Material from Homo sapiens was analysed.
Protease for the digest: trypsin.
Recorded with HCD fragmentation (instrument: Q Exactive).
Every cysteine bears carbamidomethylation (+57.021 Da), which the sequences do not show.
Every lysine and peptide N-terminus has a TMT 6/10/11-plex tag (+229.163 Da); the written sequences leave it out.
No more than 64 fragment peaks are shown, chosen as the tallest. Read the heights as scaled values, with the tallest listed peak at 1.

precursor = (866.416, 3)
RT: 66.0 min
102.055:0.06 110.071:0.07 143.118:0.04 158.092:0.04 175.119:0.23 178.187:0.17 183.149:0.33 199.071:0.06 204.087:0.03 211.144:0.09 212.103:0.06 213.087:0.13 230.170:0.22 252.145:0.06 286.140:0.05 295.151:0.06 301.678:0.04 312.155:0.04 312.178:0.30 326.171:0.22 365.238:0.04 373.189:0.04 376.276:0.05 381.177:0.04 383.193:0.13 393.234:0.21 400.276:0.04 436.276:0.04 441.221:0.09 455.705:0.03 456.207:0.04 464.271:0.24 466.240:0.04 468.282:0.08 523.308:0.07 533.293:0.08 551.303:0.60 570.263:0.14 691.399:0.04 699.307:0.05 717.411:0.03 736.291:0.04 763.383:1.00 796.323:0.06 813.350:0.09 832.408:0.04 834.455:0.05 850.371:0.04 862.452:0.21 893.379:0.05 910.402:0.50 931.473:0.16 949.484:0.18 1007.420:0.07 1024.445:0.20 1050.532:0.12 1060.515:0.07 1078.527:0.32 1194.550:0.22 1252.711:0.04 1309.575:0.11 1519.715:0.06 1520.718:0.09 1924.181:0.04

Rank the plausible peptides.
YASPDVSEPIDGLNPNEEEHR, probability 0.99

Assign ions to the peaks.
102.055: imm. E, 110.071: imm. H, 158.092: y1-NH3, 175.119: y1, 183.149: int. PI-CO, 211.144: int. PI, 212.103: int. NP, 213.087: int. PD, 230.170: whole tag, 286.140: int. IDG, 295.151: y2-NH3, 312.155: int. PDV, 312.178: y2, 326.171: int. PID, 365.238: a1, 383.193: int. PIDG, 393.234: b1, 436.276: a2, 441.221: y3, 455.705: y7++, 456.207: y7++ M+1, 464.271: b2, 523.308: a3, 533.293: b3-H2O, 551.303: b3, 570.263: y4, 699.307: y5, 736.291: int. PNEEEH, 763.383: b5, 796.323: y6-NH3, 813.350: y6, 834.455: a6, 862.452: b6, 893.379: y7-NH3, 910.402: y7, 931.473: b7-H2O, 949.484: b7, 1007.420: y8-NH3, 1024.445: y8, 1050.532: a8, 1060.515: b8-H2O, 1078.527: b8, 1194.550: y10, 1309.575: y11, 1519.715: y13, 1520.718: y13 M+1

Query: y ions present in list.
y1, y2, y3, y4, y5, y6, y7, y8, y10, y11 and y13.

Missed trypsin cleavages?
It has none.